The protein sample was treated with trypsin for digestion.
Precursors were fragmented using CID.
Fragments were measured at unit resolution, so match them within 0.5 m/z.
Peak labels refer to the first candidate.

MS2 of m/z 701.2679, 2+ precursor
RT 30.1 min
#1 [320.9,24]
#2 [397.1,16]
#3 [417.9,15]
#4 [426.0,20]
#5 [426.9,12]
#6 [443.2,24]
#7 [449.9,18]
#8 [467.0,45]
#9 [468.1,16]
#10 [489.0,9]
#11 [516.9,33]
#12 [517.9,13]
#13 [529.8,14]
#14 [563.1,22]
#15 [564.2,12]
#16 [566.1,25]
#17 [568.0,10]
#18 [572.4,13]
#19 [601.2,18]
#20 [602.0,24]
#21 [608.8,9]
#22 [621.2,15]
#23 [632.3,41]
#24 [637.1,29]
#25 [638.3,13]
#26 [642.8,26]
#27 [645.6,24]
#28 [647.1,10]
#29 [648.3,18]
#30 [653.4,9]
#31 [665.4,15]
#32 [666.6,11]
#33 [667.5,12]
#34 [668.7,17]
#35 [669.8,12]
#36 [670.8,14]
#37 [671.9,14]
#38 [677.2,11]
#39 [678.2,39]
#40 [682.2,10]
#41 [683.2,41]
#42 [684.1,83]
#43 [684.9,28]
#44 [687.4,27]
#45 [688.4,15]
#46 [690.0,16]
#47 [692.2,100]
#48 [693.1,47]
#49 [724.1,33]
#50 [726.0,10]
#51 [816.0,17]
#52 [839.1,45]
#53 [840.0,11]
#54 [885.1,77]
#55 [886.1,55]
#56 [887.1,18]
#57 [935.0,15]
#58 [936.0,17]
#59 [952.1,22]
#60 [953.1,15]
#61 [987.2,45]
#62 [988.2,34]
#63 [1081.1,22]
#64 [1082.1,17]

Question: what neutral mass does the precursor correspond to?
From (m/z − 1.00728) × 2 we get 1400.521 Da.

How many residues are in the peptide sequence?
Residues: 11.

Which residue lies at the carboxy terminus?
K, lysine.

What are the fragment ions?
467.0 [y3 +C(+57.02)C(+57.02)K]; 566.1 [y4 +V]; 637.1 [y5 +A]; 724.1 [y6 +S]; 839.1 [y7 +D]; 621.2 [y10 2+ +C(+57.02)EL]; 320.9 [b2 +C(+57.02)C(+57.02)]; 449.9 [b3 +E]; 563.1 [b4 +L]; 692.2 [prec-H2O 2+]; 468.1 [y3 isotope]; 638.3 [y5 isotope]; 840.0 [y7 isotope]

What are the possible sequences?
C(+57.02)C(+57.02)ELDSAVC(+57.02)C(+57.02)K
Chance of being right: 0.99